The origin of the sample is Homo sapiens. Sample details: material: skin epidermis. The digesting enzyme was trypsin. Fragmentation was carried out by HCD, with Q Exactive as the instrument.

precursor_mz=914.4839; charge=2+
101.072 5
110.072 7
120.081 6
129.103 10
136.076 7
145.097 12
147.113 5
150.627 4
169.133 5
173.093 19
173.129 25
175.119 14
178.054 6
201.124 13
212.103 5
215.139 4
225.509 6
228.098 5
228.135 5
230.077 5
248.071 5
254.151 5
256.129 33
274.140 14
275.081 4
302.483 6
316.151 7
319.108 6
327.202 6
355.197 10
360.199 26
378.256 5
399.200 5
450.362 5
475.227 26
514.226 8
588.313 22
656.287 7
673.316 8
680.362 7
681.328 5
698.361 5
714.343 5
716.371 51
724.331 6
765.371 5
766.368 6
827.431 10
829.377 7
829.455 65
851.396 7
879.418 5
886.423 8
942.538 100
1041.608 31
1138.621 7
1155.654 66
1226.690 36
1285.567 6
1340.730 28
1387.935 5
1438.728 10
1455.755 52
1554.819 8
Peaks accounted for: {"175.119": "y(1)", "360.199": "y(3)", "475.227": "y(4)", "588.313": "y(5)", "716.371": "y(6)", "829.455": "y(7)", "942.538": "y(8)", "1041.608": "y(9)", "1155.654": "y(10)", "1226.690": "y(11)", "1340.730": "y(12)", "1455.755": "y(13)", "1554.819": "y(14)", "173.093": "b(2)", "274.140": "b(3)", "673.316": "b(7)", "886.423": "b(9)", "698.361": "y(6)-H2O", "1138.621": "y(10)-NH3", "1438.728": "y(13)-NH3", "256.129": "b(3)-H2O", "355.197": "b(4)-H2O", "656.287": "b(7)-NH3", "145.097": "a(2)", "173.129": "int(TV-CO)", "201.124": "int(TV)", "230.077": "int(DN)", "316.151": "int(TVD)", "327.202": "int(NVL)", "399.200": "int(NANV)", "101.072": "immonium Q"}
Candidate: TATVDNANVLLQIDNAR
Confidence: 99%
Modifications: none
Formula: C76H130N24O28
Precursor error: +2.5 ppm
Intensity explained: 79%
From protein: Keratin, type I cytoskeletal 14 (KRT14, P02533)
Location: 178-194
Species: Homo sapiens
Neutral mass: 1826.953 Da
Specificity: one end was not made by the enzyme